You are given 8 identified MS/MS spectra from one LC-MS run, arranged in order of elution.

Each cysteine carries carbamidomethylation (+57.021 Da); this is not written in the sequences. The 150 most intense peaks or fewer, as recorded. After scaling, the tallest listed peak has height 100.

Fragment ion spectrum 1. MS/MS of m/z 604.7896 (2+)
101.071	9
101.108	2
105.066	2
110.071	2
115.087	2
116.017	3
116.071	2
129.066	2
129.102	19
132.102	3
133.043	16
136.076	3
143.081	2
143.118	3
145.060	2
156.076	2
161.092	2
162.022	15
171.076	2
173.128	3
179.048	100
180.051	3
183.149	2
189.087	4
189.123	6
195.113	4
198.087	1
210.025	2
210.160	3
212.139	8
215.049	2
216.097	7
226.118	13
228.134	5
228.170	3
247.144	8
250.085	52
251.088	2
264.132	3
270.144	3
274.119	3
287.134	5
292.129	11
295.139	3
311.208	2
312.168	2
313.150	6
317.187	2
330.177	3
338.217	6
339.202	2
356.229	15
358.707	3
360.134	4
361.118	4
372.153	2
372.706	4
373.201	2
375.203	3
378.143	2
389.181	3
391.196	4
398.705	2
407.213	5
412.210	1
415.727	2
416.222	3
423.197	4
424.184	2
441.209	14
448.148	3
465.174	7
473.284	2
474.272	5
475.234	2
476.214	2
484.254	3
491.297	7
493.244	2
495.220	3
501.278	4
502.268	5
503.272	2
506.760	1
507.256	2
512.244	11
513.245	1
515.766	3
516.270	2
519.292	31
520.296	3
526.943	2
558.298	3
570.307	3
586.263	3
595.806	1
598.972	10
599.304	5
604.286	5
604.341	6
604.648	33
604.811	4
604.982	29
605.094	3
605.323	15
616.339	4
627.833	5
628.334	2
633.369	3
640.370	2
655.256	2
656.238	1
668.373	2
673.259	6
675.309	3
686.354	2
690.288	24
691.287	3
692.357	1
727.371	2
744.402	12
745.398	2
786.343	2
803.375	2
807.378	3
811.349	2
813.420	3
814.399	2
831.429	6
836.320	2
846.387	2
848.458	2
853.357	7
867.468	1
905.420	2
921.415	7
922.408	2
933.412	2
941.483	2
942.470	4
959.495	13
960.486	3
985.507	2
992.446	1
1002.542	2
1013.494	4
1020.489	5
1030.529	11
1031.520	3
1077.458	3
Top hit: KVQYPQSQAC (prob. 90%)
Monoisotopic mass: 1207.5656 Da | Matched intensity: 60%
Annotation: 101.071 -> imm(Q) | 101.108 -> a1 | 133.043 -> imm(C(cam)) | 136.076 -> imm(Y) | 179.048 -> y1 | 180.051 -> y1 M+1 | 198.087 -> internal QS-H2O | 210.160 -> b2-H2O | 216.097 -> internal QS | 226.118 -> internal PQ | 228.134 -> internal VQ | 228.170 -> b2 | 250.085 -> y2 | 251.088 -> y2 M+1 | 264.132 -> internal QY-CO | 287.134 -> internal SQA | 292.129 -> internal QY | 295.139 -> internal PQS-H2O | 313.150 -> internal PQS | 338.217 -> b3-H2O | 339.202 -> b3-NH3 | 356.229 -> b3 | 360.134 -> y3-H2O | 361.118 -> y3-NH3 | 372.706 -> b6++ | 378.143 -> y3 | 389.181 -> internal QYP | 391.196 -> internal VQY | 407.213 -> b7-H2O++ | 416.222 -> b7++ | 441.209 -> internal PQSQ | 448.148 -> y4-NH3 | 465.174 -> y4 | 476.214 -> internal YPQS | 491.297 -> a4 | 501.278 -> b4-H2O | 502.268 -> b4-NH3 | 503.272 -> b4-NH3 M+1 | 506.760 -> b9-H2O++ | 507.256 -> b9-NH3++ | 512.244 -> internal PQSQA | 513.245 -> internal PQSQA M+1 | 515.766 -> b9++ | 516.270 -> b9++ M+1 | 519.292 -> b4 | 520.296 -> b4 M+1 | 616.339 -> b5 | 673.259 -> y6-NH3 | 690.288 -> y6 | 691.287 -> y6 M+1 | 727.371 -> b6-NH3 | 744.402 -> b6 | 745.398 -> b6 M+1 | 813.420 -> b7-H2O | 814.399 -> b7-NH3 | 831.429 -> b7 | 836.320 -> y7-NH3 | 853.357 -> y7 | 941.483 -> b8-H2O | 942.470 -> b8-NH3 | 959.495 -> b8 | 1013.494 -> b9-NH3 | 1030.529 -> b9

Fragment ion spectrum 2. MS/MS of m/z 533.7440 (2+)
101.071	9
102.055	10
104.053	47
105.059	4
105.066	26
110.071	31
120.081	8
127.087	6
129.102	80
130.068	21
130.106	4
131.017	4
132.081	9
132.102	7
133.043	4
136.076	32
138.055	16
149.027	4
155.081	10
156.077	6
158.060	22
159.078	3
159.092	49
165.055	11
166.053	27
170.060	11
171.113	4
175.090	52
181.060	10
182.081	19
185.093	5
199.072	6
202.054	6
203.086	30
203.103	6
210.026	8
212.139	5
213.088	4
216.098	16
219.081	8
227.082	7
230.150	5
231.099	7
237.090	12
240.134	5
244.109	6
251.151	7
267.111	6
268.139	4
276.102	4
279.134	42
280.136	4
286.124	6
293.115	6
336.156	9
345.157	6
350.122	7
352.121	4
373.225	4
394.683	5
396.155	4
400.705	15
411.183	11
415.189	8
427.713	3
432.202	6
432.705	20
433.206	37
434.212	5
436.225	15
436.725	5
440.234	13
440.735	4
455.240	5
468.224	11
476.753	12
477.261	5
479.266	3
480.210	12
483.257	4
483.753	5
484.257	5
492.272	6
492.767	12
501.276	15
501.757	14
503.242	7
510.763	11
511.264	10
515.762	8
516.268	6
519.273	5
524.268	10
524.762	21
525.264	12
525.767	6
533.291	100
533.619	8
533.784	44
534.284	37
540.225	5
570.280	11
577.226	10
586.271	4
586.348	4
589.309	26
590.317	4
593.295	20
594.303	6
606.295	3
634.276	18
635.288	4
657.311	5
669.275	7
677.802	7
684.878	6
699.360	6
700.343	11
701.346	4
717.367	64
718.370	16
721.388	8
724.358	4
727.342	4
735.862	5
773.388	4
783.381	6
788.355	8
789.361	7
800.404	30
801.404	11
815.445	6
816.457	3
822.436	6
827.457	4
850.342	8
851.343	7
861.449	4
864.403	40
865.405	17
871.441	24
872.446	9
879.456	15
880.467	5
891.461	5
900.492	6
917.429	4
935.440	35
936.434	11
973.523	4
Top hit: MAM[Oxidation]QRPGPY (prob. 99%)
Monoisotopic mass: 1065.4736 Da | Matched intensity: 39%
Annotation: 101.071 -> imm(Q) | 104.053 -> imm(M) | 136.076 -> imm(Y) | 175.090 -> a2 | 182.081 -> y1 | 203.086 -> b2 | 279.134 -> y2 | 280.136 -> y2 M+1 | 286.124 -> b3-CH4SO | 336.156 -> y3 | 350.122 -> b3 | 394.683 -> b7++ | 400.705 -> y7-CH4SO++ | 432.202 -> internal M[Oxidation]QR | 432.705 -> y7++ | 433.206 -> y4 | 434.212 -> y4 M+1 | 436.225 -> y8-CH4SO++ | 436.725 -> y8-CH4SO++ M+1 | 468.224 -> y8++ | 503.242 -> internal AM[Oxidation]QR | 570.280 -> b5-CH4SO | 589.309 -> y5 | 590.317 -> y5 M+1 | 634.276 -> b5 | 700.343 -> y6-NH3 | 701.346 -> y6-NH3 M+1 | 717.367 -> y6 | 718.370 -> y6 M+1 | 724.358 -> b7-CH4SO | 788.355 -> b7 | 789.361 -> b7 M+1 | 800.404 -> y7-CH4SO | 801.404 -> y7-CH4SO M+1 | 864.403 -> y7 | 865.405 -> y7 M+1 | 871.441 -> y8-CH4SO | 872.446 -> y8-CH4SO M+1 | 935.440 -> y8

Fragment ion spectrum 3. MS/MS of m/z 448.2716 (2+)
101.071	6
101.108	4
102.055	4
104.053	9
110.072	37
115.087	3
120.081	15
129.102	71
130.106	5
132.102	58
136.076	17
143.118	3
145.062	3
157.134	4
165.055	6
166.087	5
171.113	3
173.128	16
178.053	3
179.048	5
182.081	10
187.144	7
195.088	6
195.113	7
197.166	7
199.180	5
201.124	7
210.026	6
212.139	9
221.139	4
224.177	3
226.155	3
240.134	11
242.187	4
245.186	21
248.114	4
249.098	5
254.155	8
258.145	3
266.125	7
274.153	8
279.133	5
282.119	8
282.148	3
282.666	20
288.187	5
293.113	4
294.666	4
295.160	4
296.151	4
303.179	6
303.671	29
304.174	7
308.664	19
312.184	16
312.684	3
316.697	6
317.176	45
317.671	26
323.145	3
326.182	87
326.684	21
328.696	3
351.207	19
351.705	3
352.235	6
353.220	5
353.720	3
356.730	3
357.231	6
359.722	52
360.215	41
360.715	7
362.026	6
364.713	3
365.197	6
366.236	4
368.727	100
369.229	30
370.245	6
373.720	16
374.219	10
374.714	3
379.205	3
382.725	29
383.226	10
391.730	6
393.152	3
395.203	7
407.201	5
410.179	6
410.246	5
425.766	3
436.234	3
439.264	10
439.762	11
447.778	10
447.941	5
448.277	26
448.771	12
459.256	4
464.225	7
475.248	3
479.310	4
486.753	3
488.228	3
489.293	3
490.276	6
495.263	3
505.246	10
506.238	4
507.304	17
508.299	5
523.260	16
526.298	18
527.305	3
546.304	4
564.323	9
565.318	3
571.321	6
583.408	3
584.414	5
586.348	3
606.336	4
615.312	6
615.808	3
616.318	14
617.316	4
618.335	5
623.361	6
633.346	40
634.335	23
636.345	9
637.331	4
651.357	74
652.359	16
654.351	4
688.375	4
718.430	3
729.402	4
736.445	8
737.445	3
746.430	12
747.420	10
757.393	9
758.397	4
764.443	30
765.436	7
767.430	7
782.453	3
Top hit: KLQHGSIL (prob. 99%)
Monoisotopic mass: 894.5287 Da | Matched intensity: 49%
Annotation: 101.071 -> imm(Q) | 101.108 -> a1 | 110.072 -> imm(H) | 132.102 -> y1 | 145.062 -> internal GS | 173.128 -> internal SI-CO | 195.088 -> internal HG | 201.124 -> internal SI | 224.177 -> b2-H2O | 240.134 -> internal GSI-H2O | 242.187 -> b2 | 245.186 -> y2 | 254.155 -> b4++ | 258.145 -> internal GSI | 266.125 -> internal QH | 274.153 -> b5-NH3++ | 282.119 -> internal HGS | 282.666 -> b5++ | 317.176 -> b6-H2O++ | 317.671 -> b6-NH3++ | 323.145 -> internal QHG | 326.182 -> b6++ | 326.684 -> b6++ M+1 | 352.235 -> b3-H2O | 353.220 -> b3-NH3 | 370.245 -> b3 | 373.720 -> b7-H2O++ | 374.219 -> b7-H2O++ M+1 | 382.725 -> b7++ | 383.226 -> b7++ M+1 | 395.203 -> internal HGSI | 410.179 -> internal QHGS | 439.264 -> parent-H2O++ | 439.762 -> parent-NH3++ | 479.310 -> a4 | 489.293 -> b4-H2O | 490.276 -> b4-NH3 | 507.304 -> b4 | 526.298 -> y5 | 527.305 -> y5 M+1 | 564.323 -> b5 | 623.361 -> a6 | 633.346 -> b6-H2O | 634.335 -> b6-NH3 | 636.345 -> y6-H2O | 637.331 -> y6-NH3 | 651.357 -> b6 | 652.359 -> b6 M+1 | 654.351 -> y6 | 736.445 -> a7 | 737.445 -> a7 M+1 | 746.430 -> b7-H2O | 747.420 -> b7-NH3 | 764.443 -> b7

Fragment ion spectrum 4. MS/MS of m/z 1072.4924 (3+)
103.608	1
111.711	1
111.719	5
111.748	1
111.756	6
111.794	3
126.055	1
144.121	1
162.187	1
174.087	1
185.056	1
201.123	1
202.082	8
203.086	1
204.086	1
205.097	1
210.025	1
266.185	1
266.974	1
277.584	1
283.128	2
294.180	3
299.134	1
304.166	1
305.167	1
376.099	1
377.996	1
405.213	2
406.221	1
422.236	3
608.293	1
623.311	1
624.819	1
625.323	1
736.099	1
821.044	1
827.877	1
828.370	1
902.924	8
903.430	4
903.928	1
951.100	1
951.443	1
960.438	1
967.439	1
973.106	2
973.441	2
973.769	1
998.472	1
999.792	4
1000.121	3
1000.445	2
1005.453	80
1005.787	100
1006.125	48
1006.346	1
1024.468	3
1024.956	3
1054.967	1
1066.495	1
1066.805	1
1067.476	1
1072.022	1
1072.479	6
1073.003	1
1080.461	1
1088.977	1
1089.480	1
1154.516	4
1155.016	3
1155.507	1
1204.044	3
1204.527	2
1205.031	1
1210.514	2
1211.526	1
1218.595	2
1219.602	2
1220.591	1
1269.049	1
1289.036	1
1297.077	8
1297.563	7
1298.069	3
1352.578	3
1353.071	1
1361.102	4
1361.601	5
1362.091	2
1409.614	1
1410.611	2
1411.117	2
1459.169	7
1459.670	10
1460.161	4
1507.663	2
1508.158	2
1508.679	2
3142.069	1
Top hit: SNPPVQGEVMEGADNQGAGEQGRPVRQNMY (prob. 90%)
Monoisotopic mass: 3214.4520 Da | Matched intensity: 24%
Annotation: 174.087 -> a2 | 185.056 -> b2-NH3 | 202.082 -> b2 | 203.086 -> b2 M+1 | 294.180 -> internal PPV | 299.134 -> b3 | 422.236 -> internal PPVQ | 623.311 -> b6 | 624.819 -> y10++ | 625.323 -> y10++ M+1 | 902.924 -> y16++ | 903.430 -> y16++ M+1 | 903.928 -> y16++ M+2 | 960.438 -> y17++ | 973.106 -> y27+++ | 973.441 -> y27+++ M+1 | 973.769 -> y27+++ M+2 | 1024.468 -> y19++ | 1066.495 -> parent-H2O+++ | 1066.805 -> parent-NH3+++ | 1088.977 -> y20++ | 1089.480 -> y20++ M+1 | 1154.516 -> y21++ | 1155.016 -> y21++ M+1 | 1155.507 -> y21++ M+2 | 1204.044 -> y22++ | 1297.077 -> y24++ | 1352.578 -> y25-NH3++ | 1353.071 -> y25-NH3++ M+1 | 1361.102 -> y25++ | 1361.601 -> y25++ M+1 | 1362.091 -> y25++ M+2 | 1459.169 -> y27++ | 1459.670 -> y27++ M+1 | 1460.161 -> y27++ M+2 | 1507.663 -> b15-H2O

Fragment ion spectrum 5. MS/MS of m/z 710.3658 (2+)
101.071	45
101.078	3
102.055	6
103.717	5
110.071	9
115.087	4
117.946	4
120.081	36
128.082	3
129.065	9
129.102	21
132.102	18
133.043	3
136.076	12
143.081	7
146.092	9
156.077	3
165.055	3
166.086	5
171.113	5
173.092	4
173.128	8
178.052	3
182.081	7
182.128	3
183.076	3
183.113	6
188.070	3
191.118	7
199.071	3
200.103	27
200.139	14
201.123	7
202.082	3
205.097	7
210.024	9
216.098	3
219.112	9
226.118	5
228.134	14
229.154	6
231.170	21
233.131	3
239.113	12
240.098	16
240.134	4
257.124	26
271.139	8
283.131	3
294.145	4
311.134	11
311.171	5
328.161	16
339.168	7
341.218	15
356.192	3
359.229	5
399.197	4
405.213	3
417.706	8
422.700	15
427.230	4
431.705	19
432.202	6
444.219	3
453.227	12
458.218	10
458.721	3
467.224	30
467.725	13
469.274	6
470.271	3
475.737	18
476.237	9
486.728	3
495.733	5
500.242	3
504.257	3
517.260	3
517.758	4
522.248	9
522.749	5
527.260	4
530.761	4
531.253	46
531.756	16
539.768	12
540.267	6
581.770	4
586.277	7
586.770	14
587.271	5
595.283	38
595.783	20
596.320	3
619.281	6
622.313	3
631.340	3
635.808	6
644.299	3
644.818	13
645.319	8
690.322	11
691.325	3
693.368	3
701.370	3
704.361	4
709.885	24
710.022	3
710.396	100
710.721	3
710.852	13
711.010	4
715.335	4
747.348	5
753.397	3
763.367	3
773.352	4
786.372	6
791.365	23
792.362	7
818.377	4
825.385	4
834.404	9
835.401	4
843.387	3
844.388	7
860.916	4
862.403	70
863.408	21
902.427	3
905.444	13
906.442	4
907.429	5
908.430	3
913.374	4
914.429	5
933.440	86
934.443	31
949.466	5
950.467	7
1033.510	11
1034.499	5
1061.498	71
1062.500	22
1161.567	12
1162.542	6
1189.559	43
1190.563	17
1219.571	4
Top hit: FAERDATAAQQVL (prob. 99%)
Monoisotopic mass: 1418.7154 Da | Matched intensity: 64%
Annotation: 101.071 -> imm(Q) | 102.055 -> imm(E) | 115.087 -> internal AA-CO | 120.081 -> imm(F) | 132.102 -> y1 | 143.081 -> internal AA | 173.092 -> internal AT | 191.118 -> a2 | 200.103 -> internal AQ | 200.139 -> internal QV-CO | 219.112 -> b2 | 228.134 -> internal QV | 231.170 -> y2 | 257.124 -> internal QQ | 271.139 -> internal AAQ | 328.161 -> internal AQQ | 341.218 -> y3-H2O | 356.192 -> internal QQV | 359.229 -> y3 | 399.197 -> internal AAQQ | 422.700 -> b8-H2O++ | 427.230 -> internal AQQV | 431.705 -> b8++ | 444.219 -> internal RDAT | 458.218 -> b9-H2O++ | 458.721 -> b9-H2O++ M+1 | 467.224 -> b9++ | 467.725 -> b9++ M+1 | 469.274 -> y4-H2O | 504.257 -> b4 | 522.248 -> b10-H2O++ | 522.749 -> b10-H2O++ M+1 | 531.253 -> b10++ | 531.756 -> b10++ M+1 | 586.277 -> b11-H2O++ | 586.770 -> b11-NH3++ | 587.271 -> b11-NH3++ M+1 | 595.283 -> b11++ | 595.783 -> b11++ M+1 | 619.281 -> b5 | 635.808 -> b12-H2O++ | 644.818 -> b12++ | 645.319 -> b12++ M+1 | 690.322 -> b6 | 691.325 -> b6 M+1 | 763.367 -> a7 | 773.352 -> b7-H2O | 791.365 -> b7 | 792.362 -> b7 M+1 | 834.404 -> a8 | 835.401 -> a8 M+1 | 844.388 -> b8-H2O | 862.403 -> b8 | 863.408 -> b8 M+1 | 905.444 -> a9 | 906.442 -> a9 M+1 | 933.440 -> b9 | 934.443 -> b9 M+1 | 1033.510 -> a10 | 1061.498 -> b10 | 1062.500 -> b10 M+1 | 1161.567 -> a11 | 1189.559 -> b11 | 1190.563 -> b11 M+1

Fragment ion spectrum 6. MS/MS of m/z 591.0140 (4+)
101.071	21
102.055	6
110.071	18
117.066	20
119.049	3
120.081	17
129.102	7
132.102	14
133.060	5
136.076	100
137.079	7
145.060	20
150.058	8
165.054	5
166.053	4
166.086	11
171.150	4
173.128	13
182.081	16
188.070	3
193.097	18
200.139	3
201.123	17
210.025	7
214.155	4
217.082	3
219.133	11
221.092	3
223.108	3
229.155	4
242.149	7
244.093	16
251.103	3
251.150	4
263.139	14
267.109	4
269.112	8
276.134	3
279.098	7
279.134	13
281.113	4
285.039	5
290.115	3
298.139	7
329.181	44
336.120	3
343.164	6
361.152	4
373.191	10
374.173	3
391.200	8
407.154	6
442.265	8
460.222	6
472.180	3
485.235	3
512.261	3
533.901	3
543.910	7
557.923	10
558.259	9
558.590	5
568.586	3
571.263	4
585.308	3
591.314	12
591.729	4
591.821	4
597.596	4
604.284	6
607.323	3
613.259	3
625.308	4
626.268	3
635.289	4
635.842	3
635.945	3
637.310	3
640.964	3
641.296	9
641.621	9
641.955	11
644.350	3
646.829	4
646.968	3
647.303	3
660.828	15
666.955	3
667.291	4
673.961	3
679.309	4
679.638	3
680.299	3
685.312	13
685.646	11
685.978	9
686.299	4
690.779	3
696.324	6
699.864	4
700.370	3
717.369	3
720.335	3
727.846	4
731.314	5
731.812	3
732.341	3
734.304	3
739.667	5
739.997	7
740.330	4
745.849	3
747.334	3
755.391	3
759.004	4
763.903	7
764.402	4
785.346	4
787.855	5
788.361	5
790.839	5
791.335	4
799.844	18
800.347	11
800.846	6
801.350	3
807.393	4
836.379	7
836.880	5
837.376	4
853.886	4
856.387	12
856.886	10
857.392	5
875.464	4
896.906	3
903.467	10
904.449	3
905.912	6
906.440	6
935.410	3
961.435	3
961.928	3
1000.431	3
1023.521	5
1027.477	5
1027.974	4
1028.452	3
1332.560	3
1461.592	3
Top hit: SGYDQVLHEDETTNRMHESL (prob. 90%)
Monoisotopic mass: 2360.0339 Da | Matched intensity: 39%
Annotation: 101.071 -> imm(Q) | 102.055 -> imm(E) | 110.071 -> imm(H) | 117.066 -> a2 | 132.102 -> y1 | 136.076 -> imm(Y) | 137.079 -> imm(Y) M+1 | 145.060 -> b2 | 201.123 -> y2-H2O | 219.133 -> y2 | 290.115 -> b3-H2O | 336.120 -> internal GYD | 407.154 -> internal YDQ | 485.235 -> y4 | 571.263 -> y14+++ | 604.284 -> y15+++ | 626.268 -> b16+++ | 646.968 -> y16+++ | 647.303 -> y16+++ M+1 | 685.312 -> y17+++ | 685.646 -> y17+++ M+1 | 685.978 -> y17+++ M+2 | 731.314 -> y12++ | 731.812 -> y12++ M+1 | 739.667 -> y18+++ | 739.997 -> y18+++ M+1 | 740.330 -> y18+++ M+2 | 790.839 -> y13-H2O++ | 791.335 -> y13-H2O++ M+1 | 799.844 -> y13++ | 800.347 -> y13++ M+1 | 800.846 -> y13++ M+2 | 801.350 -> y13++ M+3 | 856.387 -> y14++ | 856.886 -> y14++ M+1 | 857.392 -> y14++ M+2 | 896.906 -> y15-H2O++ | 905.912 -> y15++ | 961.435 -> y16-NH3++

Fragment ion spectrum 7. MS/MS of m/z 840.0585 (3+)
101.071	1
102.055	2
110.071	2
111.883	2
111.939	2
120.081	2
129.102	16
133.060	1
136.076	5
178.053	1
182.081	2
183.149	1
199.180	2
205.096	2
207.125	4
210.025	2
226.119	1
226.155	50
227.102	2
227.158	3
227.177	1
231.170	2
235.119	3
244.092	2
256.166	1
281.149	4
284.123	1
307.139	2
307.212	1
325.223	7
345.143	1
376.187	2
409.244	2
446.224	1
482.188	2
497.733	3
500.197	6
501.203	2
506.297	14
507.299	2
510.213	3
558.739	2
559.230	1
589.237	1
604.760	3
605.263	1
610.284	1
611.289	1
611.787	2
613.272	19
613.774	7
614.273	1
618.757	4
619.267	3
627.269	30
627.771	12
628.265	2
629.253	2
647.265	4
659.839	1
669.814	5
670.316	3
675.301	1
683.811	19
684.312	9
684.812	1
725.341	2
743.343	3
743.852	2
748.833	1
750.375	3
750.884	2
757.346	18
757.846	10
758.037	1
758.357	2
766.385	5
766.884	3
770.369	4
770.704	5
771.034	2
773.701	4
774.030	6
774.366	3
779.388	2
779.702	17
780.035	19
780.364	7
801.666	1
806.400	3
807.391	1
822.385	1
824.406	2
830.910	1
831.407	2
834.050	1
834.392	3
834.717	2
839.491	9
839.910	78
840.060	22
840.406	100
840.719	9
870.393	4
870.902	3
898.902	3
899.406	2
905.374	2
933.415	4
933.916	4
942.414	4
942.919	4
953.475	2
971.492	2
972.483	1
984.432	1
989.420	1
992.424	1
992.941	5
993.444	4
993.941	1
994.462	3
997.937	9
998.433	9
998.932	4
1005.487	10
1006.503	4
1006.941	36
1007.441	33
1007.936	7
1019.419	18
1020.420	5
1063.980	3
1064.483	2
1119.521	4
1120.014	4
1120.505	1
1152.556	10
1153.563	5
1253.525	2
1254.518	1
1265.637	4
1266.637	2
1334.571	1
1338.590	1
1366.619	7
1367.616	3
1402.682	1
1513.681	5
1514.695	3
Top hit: MDRGEGGTTNPHIFPEGSEPKVY (prob. 99%)
Monoisotopic mass: 2517.1594 Da | Matched intensity: 52%
Annotation: 102.055 -> imm(E) | 110.071 -> imm(H) | 120.081 -> imm(F) | 136.076 -> imm(Y) | 182.081 -> y1 | 207.125 -> internal PH-CO | 226.155 -> internal PK | 227.102 -> internal PE | 227.158 -> internal PK M+1 | 235.119 -> internal PH | 244.092 -> internal GEG | 281.149 -> y2 | 284.123 -> internal PEG | 325.223 -> internal PKV | 409.244 -> y3 | 500.197 -> internal PEGSE | 501.203 -> internal PEGSE M+1 | 506.297 -> y4 | 507.299 -> y4 M+1 | 510.213 -> b10++ | 558.739 -> b11++ | 589.237 -> b5 | 618.757 -> b12-NH3++ | 627.269 -> b12++ | 627.771 -> b12++ M+1 | 675.301 -> b13-NH3++ | 683.811 -> b13++ | 684.312 -> b13++ M+1 | 684.812 -> b13++ M+2 | 748.833 -> b14-NH3++ | 750.375 -> y13++ | 750.884 -> y13++ M+1 | 757.346 -> b14++ | 757.846 -> b14++ M+1 | 758.037 -> y21+++ | 779.388 -> y7 | 834.050 -> parent-H2O+++ | 834.392 -> parent-H2O+++ M+1 | 840.060 -> parent+++ | 870.393 -> b16++ | 870.902 -> b16++ M+1 | 898.902 -> b17++ | 899.406 -> b17++ M+1 | 905.374 -> b9 | 933.415 -> b18-H2O++ | 933.916 -> b18-H2O++ M+1 | 942.414 -> b18++ | 942.919 -> b18++ M+1 | 997.937 -> b19-H2O++ | 998.433 -> b19-H2O++ M+1 | 998.932 -> b19-H2O++ M+2 | 1005.487 -> y9 | 1006.941 -> b19++ | 1007.441 -> b19++ M+1 | 1007.936 -> b19++ M+2 | 1019.419 -> b10 | 1020.420 -> b10 M+1 | 1119.521 -> b21++ | 1120.014 -> b21++ M+1 | 1152.556 -> y10 | 1153.563 -> y10 M+1 | 1253.525 -> b12 | 1254.518 -> b12 M+1 | 1265.637 -> y11 | 1266.637 -> y11 M+1 | 1366.619 -> b13 | 1367.616 -> b13 M+1 | 1513.681 -> b14 | 1514.695 -> b14 M+1

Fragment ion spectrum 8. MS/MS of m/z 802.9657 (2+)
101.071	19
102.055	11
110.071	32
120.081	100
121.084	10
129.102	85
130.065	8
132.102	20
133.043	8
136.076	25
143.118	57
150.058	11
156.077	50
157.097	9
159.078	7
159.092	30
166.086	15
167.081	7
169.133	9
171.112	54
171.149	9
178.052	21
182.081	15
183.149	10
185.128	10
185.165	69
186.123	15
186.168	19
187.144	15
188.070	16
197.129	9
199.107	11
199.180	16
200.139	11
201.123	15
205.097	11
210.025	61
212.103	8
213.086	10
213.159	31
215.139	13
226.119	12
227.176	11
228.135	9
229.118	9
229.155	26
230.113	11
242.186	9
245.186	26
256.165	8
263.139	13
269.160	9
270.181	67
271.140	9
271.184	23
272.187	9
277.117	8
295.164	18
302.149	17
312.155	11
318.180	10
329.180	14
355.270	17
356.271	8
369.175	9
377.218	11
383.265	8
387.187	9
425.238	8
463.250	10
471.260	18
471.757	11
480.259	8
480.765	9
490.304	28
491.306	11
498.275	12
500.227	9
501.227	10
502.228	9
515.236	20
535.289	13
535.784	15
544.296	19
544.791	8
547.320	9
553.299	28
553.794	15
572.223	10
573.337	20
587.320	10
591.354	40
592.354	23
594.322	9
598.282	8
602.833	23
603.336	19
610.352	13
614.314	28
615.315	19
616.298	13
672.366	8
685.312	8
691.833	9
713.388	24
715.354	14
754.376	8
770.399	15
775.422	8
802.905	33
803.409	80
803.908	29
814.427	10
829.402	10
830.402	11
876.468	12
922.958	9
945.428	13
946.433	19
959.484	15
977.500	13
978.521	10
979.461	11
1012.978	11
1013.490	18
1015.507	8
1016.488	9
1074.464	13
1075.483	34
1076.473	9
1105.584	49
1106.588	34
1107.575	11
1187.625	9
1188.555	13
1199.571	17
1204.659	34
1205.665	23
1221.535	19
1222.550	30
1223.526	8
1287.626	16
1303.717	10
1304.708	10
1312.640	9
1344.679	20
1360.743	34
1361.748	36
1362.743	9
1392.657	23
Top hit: KFTITPSTTQVVGIL (prob. 99%)
Monoisotopic mass: 1603.9185 Da | Matched intensity: 33%
Annotation: 101.071 -> imm(Q) | 120.081 -> imm(F) | 121.084 -> imm(F) M+1 | 132.102 -> y1 | 227.176 -> y2-H2O | 245.186 -> y2 | 256.165 -> internal VVG | 270.181 -> internal VGI | 271.184 -> internal VGI M+1 | 272.187 -> internal VGI M+2 | 329.180 -> internal TQV | 377.218 -> b3 | 383.265 -> y4-H2O | 387.187 -> internal TPST | 480.259 -> b9-H2O++ | 480.765 -> b9-H2O++ M+1 | 490.304 -> b4 | 491.306 -> b4 M+1 | 544.296 -> b10-H2O++ | 544.791 -> b10-NH3++ | 553.299 -> b10++ | 573.337 -> b5-H2O | 591.354 -> b5 | 592.354 -> b5 M+1 | 594.322 -> b11-NH3++ | 602.833 -> b11++ | 603.336 -> b11++ M+1 | 614.314 -> internal PSTTQV | 615.315 -> internal PSTTQV M+1 | 672.366 -> b13-NH3++ | 775.422 -> b7 | 876.468 -> b8 | 1105.584 -> b10 | 1106.588 -> b10 M+1 | 1187.625 -> b11-NH3 | 1204.659 -> b11 | 1205.665 -> b11 M+1 | 1303.717 -> b12 | 1360.743 -> b13 | 1361.748 -> b13 M+1 | 1362.743 -> b13 M+2

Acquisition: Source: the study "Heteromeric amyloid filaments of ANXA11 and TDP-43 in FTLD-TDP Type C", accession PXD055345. In terms of species, the sample is from Homo sapiens. Recorded for this sample: material: prefrontal cortex, sarkosyl-insoluble filament extract; clinical group: FTLD-TDP type C; extract: sarkosyl-insoluble, chymotrypsin digest; fraction: 2. Protease: chymotrypsin. Spectra were recorded on Q Exactive Plus using HCD fragmentation.